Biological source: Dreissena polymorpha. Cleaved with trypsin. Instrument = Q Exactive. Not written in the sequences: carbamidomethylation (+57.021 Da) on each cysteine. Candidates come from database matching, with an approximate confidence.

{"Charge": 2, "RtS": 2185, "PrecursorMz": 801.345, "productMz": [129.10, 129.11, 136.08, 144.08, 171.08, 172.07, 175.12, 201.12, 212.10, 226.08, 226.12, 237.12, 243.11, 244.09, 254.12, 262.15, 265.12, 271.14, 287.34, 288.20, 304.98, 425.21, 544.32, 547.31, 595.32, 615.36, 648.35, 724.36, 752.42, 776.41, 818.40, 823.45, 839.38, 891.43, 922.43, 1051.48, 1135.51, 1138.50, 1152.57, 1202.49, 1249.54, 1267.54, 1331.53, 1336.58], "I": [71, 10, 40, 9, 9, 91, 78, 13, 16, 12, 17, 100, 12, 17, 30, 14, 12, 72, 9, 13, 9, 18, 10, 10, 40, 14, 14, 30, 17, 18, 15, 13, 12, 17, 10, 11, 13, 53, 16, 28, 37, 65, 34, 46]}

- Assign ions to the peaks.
  129.11: immonium R | 136.08: immonium Y | 144.08: a2 | 172.07: b2 | 175.12: y1 | 254.12: b3-NH3 | 262.15: y2 | 271.14: b3 | 425.21: y3 | 595.32: y5 | 724.36: y6 | 839.38: y7 | 922.43: y8-CH4SO | 1138.50: y10-CH4SO | 1202.49: y10 | 1267.54: y11-CH4SO | 1331.53: y11

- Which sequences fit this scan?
  NGVESEM[Oxidation]DEGLYSR
Conf.: 99%
Competing matches: -

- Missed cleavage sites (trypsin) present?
  No, none.